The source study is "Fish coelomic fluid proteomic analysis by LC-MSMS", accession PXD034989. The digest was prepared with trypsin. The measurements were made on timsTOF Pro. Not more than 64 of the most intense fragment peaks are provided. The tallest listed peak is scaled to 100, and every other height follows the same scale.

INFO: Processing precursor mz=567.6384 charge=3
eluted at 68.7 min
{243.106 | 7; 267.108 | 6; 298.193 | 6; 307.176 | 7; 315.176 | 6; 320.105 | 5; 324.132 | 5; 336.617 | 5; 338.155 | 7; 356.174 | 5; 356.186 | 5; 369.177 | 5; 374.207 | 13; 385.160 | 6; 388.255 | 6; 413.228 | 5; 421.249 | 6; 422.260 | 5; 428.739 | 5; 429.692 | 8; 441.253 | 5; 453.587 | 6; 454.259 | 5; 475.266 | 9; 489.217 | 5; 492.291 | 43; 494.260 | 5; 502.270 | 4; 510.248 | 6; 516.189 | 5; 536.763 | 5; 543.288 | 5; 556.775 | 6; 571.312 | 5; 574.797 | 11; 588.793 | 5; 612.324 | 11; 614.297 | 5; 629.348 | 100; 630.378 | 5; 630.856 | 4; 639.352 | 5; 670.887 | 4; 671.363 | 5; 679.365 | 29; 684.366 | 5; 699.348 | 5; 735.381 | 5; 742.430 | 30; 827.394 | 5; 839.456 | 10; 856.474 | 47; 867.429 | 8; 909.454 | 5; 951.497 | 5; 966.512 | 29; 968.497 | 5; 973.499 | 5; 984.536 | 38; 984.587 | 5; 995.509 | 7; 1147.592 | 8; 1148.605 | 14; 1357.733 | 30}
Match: TIEPLYQNLHAFVR
How sure: firm
Chemical formula: C79H121N21O21
Calculated monoisotopic mass: 1699.9046 Da
Mass error: -6.6 ppm
Explained intensity: 59%
Bonds covered: 9 of 13
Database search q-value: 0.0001
Neutral mass: 1699.893 Da
Order not fixed by the main ion series: T1-E3, F12-R14
Marked peaks:
int QN	243.106
y5^2	315.176
int PLY	374.207
y3	421.249
y7^2	428.739
y4-NH3	475.266
y4	492.291
y5-NH3	612.324
y5	629.348
y10^2	630.856
y11^2	679.365
y12-NH3^2	735.381
y6	742.430
y7-NH3	839.456
y7	856.474
y8	984.536
y9	1147.592
y11	1357.733